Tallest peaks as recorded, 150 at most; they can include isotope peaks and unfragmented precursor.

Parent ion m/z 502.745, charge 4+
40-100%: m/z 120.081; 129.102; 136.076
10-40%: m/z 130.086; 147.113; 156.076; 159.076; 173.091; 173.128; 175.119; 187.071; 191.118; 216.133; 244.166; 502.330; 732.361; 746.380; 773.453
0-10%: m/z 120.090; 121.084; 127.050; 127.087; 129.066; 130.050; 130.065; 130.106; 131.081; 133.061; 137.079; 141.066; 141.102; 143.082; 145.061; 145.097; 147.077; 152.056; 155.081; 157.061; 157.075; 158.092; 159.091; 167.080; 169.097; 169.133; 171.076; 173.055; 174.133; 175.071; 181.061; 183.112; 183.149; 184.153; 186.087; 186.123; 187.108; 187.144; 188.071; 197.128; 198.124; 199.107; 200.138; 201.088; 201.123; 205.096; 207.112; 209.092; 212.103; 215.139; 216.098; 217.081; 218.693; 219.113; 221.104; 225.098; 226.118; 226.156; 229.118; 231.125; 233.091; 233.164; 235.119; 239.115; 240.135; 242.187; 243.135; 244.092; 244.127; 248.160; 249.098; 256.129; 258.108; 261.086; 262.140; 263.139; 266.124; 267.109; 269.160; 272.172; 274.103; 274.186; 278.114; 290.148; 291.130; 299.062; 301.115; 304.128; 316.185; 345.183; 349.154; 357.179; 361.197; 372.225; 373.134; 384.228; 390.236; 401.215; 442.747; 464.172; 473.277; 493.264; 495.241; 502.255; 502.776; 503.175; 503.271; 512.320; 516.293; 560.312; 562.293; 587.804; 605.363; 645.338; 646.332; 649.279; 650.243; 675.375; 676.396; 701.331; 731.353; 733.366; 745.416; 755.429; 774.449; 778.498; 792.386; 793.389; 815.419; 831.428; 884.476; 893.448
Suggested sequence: YNADADALTGDQPASKKDK (prob. 90%)
Mods: none
Formula: C84H134N24O33
Theoretical neutral mass: 2006.9545 Da
Explained intensity: 26%
Bond coverage: 10 of 18
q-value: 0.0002
Order not shown by the fragments: Y1-N2, D4-D6, A7-L8, T9-Q12, S15-K16
Peak annotations: 129.102: y_1-H2O, 136.076: immonium Y, 773.453: y_7, 147.113: y_1, 130.086: y_1-NH3, 278.114: b_2, 262.140: y_2, 774.449: y_7 13C, 187.108: y_3-NH3(2+), 442.747: y_8-NH3(2+), 390.236: y_3, 605.363: y_5, 372.225: y_3-H2O, 137.079: immonium Y 13C, 676.396: y_6, 650.243: b_6, 587.804: y_11(2+), 261.086: b_2-NH3, 244.127: y_2-H2O, 349.154: b_3

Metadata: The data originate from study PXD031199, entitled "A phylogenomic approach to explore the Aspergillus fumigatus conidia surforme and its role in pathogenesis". Recorded for this sample: material: conidial surface peptides (trypsin shaving); medium: potato dextrose agar. Protein cleavage by trypsin. Spectrometer: Q Exactive HF.